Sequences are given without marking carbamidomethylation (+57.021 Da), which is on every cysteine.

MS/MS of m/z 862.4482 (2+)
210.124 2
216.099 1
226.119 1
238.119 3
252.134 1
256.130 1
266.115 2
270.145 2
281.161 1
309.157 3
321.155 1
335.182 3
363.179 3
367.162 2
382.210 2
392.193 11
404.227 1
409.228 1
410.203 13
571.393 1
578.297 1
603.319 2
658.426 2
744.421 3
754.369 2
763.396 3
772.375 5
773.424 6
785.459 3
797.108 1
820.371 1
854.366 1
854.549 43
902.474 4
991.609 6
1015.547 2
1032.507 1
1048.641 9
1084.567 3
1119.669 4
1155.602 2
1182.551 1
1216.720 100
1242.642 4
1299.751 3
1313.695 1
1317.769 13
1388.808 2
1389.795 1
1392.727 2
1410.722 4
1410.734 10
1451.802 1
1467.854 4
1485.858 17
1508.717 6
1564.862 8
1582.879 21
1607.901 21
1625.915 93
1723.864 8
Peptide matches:
1. AS[+79.9663]PATPAGHPVSGLLLR, high
Modifications: phosphorylation on S2; Chemical formula: C73H123N22O24P; Monoisotopic mass: 1722.8818 Da; Precursor mass error: +0.0 ppm; Matched intensity: 47%; Bond coverage: 9 of 16; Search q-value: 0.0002; Observed mass: 1722.882 Da
Peak identities: 226.12 is internal PAG | 238.12 is b3-H3PO4 | 252.13 is internal PAT-H2O | 270.15 is internal PAT | 309.16 is b4-H3PO4 | 363.18 is internal PAGH | 410.20 is b5-H3PO4 | 571.39 is y5 | 578.30 is b7-H3PO4 | 658.43 is y6 | 772.38 is b9-H3PO4 | 854.55 is y8 | 991.61 is y9 | 1119.67 is y11 | 1216.72 is y12 | 1299.75 is y13-H2O | 1317.77 is y13 | 1388.81 is y14 | 1451.80 is b16-H3PO4 | 1467.85 is y15-H2O | 1485.86 is y15

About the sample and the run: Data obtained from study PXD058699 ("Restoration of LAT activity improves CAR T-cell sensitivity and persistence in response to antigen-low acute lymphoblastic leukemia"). The sample comes from Homo sapiens. Protease for the digest: trypsin. Mass spectrometer used: Q Exactive HF-X. The peak lists were processed by MaxQuant, which moves fragments of known charge to their 1+ m/z.